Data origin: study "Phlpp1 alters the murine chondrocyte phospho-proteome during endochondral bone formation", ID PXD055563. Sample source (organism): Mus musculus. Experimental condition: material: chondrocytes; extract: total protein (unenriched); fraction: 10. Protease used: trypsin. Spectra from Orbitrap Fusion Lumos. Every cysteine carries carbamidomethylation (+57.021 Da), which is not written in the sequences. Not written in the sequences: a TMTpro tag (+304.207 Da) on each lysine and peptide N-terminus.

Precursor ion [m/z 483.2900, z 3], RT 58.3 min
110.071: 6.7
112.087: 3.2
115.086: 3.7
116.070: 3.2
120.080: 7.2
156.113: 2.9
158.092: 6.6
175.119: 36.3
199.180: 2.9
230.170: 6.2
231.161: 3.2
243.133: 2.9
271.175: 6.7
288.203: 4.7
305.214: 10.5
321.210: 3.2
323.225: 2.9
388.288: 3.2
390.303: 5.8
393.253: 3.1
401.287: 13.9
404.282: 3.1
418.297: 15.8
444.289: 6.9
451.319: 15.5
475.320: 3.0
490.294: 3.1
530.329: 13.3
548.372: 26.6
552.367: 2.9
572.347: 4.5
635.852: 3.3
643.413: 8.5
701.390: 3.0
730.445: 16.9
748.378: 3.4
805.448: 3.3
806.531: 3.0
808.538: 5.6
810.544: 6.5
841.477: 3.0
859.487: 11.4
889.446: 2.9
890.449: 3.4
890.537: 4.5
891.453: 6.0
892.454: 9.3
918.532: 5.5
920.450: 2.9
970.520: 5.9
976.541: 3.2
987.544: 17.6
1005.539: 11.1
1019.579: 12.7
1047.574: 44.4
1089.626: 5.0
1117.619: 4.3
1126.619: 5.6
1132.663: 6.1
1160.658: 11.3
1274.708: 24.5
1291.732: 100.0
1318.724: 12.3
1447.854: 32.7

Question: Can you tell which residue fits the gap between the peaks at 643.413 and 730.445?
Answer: Here the gap is 87.032, a match for serine (S) with its residue mass of 87.032.

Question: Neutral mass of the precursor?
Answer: 1446.848 Da [(m/z − 1.00728) × 3].

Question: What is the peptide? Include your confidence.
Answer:
1) RQESLELIR	high

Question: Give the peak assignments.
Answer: 112.09 imm R-NH3 | 158.09 y1-NH3 | 175.12 y1 | 231.16 b1++ | 271.18 y2-NH3 | 288.20 y2 | 305.21 whole tag | 401.29 y3 | 530.33 y4 | 572.35 b2-NH3 | 643.41 y5 | 701.39 b3-NH3 | 730.45 y6 | 805.45 b4 | 841.48 y7-H2O | 859.49 y7 | 890.54 a5 | 918.53 b5 | 970.52 y8-NH3 | 987.54 y8 | 1019.58 a6 | 1047.57 b6 | 1132.66 a7 | 1160.66 b7 | 1447.85 prec

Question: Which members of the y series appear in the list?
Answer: y1, y2, y3, y4, y5, y6, y7 and y8.